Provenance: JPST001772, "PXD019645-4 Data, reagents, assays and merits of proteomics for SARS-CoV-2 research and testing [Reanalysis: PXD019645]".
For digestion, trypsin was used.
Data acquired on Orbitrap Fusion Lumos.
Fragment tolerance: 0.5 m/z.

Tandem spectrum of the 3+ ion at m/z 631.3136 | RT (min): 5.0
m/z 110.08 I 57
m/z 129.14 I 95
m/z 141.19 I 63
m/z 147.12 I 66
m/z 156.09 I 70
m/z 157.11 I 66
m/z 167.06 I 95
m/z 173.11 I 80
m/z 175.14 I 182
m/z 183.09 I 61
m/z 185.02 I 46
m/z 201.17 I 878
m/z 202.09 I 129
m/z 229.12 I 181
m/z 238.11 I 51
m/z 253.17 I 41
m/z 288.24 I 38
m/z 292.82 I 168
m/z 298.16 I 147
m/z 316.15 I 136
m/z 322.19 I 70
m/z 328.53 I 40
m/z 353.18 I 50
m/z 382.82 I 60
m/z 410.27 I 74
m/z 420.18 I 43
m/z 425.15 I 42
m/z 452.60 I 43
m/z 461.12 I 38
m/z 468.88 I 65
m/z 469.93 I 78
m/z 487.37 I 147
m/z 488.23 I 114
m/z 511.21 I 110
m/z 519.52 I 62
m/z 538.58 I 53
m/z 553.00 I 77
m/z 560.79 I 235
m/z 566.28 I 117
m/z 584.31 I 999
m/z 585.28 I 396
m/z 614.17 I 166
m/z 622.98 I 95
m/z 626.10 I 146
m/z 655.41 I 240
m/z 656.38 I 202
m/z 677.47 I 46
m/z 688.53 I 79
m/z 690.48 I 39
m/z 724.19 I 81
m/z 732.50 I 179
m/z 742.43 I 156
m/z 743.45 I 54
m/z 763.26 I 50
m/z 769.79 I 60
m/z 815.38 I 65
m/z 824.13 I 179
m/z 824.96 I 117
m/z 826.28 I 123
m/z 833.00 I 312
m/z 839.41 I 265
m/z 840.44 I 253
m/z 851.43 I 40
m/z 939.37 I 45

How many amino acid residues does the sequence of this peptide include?
18 amino acid residues.

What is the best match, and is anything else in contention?
DLSISDHNGNPSAPPSKR
Certainty: 0.99

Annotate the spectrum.
110.08: Imm-H, 175.14: y(1), 201.17: a(2), 229.12: b(2), 288.24: a(3), 292.82: y(5)(2+), 298.16: b(3)-H2O, 316.15: b(3), 487.37: y(4), 584.31: y(5), 585.28: y(5)+i, 655.41: y(6), 732.50: y(14)(2+), 742.43: y(7), 743.45: y(7)+i, 839.41: y(8), 939.37: b(9)